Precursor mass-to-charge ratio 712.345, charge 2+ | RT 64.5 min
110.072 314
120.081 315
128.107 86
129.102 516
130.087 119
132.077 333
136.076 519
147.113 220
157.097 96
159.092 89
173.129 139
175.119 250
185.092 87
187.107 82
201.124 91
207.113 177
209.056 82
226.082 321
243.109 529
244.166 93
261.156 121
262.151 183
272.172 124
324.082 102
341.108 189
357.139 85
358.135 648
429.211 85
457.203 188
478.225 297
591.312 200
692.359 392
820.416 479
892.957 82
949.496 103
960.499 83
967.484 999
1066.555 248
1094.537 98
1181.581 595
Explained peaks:
* 175.119 = y1 +R
* 262.151 = y2 +S
* 478.225 = y4 +SE
* 591.312 = y5 +L
* 692.359 = y6 +T
* 820.416 = y7 +Q
* 967.484 = y8 +F
* 1066.555 = y9 +V
* 1181.581 = y10 +D
* 243.109 = b2 +NQ
* 358.135 = b3 +D
* 457.203 = b4 +V
* 226.082 = b2-NH3
* 341.108 = b3-NH3
* 429.211 = a4
* 173.129 = int(LS-CO)
* 201.124 = int(LS)
* 120.081 = immonium F
Sequence: NQDVFQTLSESR (confidence 99%)
Modified residues: none
Chemical formula: C59H94N18O23
Cleavages seen: 9 of 11
Source protein: Molybdenum cofactor sulfurase (Mocos, Q14CH1)
Position in protein: 812-823
Species: Mus musculus
Order taken from the database: N1-Q2, S9-E10

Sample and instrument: This one is from Mus musculus. Sample details: strain: C57BL/6; material: jejunum enterocytes. The sample was digested using trypsin. Ions fragmented via HCD.